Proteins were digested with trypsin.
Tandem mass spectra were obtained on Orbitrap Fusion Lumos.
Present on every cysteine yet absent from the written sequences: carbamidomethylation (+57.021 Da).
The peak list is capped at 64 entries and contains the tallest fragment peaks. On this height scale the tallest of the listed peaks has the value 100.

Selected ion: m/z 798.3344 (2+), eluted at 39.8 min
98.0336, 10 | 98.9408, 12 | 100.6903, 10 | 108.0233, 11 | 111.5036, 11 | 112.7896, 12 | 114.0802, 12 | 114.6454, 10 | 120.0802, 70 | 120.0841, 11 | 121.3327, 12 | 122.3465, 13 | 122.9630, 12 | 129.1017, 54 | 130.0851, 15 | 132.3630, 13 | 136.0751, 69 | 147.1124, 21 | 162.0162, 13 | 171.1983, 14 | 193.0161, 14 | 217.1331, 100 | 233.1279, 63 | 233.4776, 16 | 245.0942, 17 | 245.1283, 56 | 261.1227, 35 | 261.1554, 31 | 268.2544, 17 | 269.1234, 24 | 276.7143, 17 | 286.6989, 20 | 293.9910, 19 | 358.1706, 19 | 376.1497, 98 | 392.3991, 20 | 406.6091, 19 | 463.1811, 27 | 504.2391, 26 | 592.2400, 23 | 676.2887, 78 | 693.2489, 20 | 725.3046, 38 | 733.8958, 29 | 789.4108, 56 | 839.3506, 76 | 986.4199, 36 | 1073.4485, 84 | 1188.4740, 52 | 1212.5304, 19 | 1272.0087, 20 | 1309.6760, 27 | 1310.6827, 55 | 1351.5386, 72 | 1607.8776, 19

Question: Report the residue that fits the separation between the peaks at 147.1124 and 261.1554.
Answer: Observed difference: 114.0430. Matching residue: asparagine (N). Residue mass: 114.0429.

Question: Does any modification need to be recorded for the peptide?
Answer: No, none to report.

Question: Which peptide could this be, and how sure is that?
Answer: FPYDSFYGDENNK (secure, 99%)

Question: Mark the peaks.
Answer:
| m/z | ion |
|---|---|
| 120.0802 | F immonium |
| 129.1017 | y1-H2O |
| 130.0851 | y1-NH3 |
| 136.0751 | Y immonium |
| 147.1124 | y1 |
| 217.1331 | a2 |
| 233.1279 | int PY-CO |
| 245.1283 | b2 |
| 261.1227 | int PY |
| 261.1554 | y2 |
| 358.1706 | y3-NH3 |
| 376.1497 | int PYD |
| 463.1811 | int PYDS |
| 504.2391 | y4 |
| 592.2400 | b5-H2O |
| 676.2887 | y6 |
| 839.3506 | y7 |
| 986.4199 | y8 |
| 1073.4485 | y9 |
| 1188.4740 | y10 |
| 1351.5386 | y11 |

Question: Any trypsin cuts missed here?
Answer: No missed cleavages.

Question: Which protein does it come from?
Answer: TonB-dependent receptor (CTM53_06635, A0AAJ3RT09), residues 814 to 826; it is shared, with other genes numbering 13.

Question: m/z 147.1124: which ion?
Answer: It is y1 at m/z 147.1124: the last residue (K), charge 1+.